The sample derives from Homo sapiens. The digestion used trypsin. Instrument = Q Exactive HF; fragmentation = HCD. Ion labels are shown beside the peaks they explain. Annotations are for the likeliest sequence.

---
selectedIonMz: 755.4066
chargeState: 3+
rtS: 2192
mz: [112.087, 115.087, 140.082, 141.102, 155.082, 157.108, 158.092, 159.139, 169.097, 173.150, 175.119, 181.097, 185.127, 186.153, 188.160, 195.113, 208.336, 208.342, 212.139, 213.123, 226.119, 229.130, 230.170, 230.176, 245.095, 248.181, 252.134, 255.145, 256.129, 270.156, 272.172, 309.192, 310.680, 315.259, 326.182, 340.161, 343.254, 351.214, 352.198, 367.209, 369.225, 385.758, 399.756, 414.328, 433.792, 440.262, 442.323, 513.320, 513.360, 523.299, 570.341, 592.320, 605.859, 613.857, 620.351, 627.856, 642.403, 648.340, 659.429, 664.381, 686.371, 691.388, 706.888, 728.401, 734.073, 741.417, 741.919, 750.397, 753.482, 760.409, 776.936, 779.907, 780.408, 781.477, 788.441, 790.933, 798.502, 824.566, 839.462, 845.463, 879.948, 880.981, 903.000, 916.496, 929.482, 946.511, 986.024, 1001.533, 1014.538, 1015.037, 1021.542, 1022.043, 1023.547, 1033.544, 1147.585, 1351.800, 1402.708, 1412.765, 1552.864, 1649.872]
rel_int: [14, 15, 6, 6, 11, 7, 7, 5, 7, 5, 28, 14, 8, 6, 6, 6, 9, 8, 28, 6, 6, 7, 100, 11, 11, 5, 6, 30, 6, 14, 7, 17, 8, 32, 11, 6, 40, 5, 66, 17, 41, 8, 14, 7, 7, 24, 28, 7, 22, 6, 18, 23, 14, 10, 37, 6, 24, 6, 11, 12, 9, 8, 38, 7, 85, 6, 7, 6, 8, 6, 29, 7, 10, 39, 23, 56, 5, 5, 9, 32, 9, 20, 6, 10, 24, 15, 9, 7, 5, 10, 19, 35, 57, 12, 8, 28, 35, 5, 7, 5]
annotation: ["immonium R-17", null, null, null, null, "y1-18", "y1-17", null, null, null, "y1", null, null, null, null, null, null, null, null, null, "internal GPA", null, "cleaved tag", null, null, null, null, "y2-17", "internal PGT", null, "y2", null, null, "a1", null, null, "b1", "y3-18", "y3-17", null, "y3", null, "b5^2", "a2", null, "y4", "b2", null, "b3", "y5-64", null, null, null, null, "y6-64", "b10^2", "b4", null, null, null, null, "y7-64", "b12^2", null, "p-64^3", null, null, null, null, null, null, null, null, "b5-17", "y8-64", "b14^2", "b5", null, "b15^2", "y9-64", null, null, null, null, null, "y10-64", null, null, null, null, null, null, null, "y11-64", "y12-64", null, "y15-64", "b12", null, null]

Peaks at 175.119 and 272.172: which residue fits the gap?
Measured gap 97.053 versus residue mass 97.053: a match to proline (P).

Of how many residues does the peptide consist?
Residue count: 20.

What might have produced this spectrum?
  (tmt)-IVAERPGTNSTGPAPM(ox)APPR (prob. 99%)

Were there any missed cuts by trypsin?
No, none.

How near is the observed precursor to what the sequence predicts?
Error in ppm: +1.5 (calculated m/z 755.4055).

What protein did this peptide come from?
Transcription intermediary factor 1-beta (TRIM28, Q13263), residues 408 to 427.